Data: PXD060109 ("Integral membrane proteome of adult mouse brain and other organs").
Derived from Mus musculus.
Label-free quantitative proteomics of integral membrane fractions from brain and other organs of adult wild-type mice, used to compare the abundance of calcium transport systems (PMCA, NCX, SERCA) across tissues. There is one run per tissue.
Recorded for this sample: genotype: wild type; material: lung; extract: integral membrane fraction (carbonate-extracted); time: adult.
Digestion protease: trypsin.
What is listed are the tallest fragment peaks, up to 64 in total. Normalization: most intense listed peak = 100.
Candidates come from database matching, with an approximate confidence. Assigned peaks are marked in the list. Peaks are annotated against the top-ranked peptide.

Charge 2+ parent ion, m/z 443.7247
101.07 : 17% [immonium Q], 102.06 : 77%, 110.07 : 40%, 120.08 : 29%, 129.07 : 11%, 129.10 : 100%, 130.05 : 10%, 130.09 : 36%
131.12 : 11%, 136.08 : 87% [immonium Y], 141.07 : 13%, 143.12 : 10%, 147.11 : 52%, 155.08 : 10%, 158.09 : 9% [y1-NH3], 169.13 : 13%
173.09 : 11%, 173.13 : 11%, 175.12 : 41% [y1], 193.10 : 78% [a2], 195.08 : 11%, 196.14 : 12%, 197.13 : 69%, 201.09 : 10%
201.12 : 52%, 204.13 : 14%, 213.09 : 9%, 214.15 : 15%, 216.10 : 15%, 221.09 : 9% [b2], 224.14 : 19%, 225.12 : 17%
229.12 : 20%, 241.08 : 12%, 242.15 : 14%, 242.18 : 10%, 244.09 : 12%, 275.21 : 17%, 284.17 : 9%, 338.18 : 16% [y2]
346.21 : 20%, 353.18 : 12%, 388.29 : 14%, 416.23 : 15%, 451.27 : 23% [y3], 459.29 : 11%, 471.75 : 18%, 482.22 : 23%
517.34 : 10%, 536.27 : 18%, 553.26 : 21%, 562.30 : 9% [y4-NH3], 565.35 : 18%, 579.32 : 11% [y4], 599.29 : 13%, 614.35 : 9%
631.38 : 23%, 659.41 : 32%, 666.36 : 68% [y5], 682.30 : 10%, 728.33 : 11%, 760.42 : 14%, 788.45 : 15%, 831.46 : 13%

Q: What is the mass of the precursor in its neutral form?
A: (m/z − 1.00728) × 2 = 885.435 Da.

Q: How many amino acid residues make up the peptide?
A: A total of 7 residues.

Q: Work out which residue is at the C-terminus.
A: Residue: arginine (R).

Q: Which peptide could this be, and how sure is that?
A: GYSQIYR
Conf.: 98%
Other candidates: none
Further peaks fit a co-eluting peptide: QLEEAENELKK (3+), giving y1 147.11, b2 242.15, y2 275.21, y3 388.29, y5 631.38, y6 760.42, y7 831.46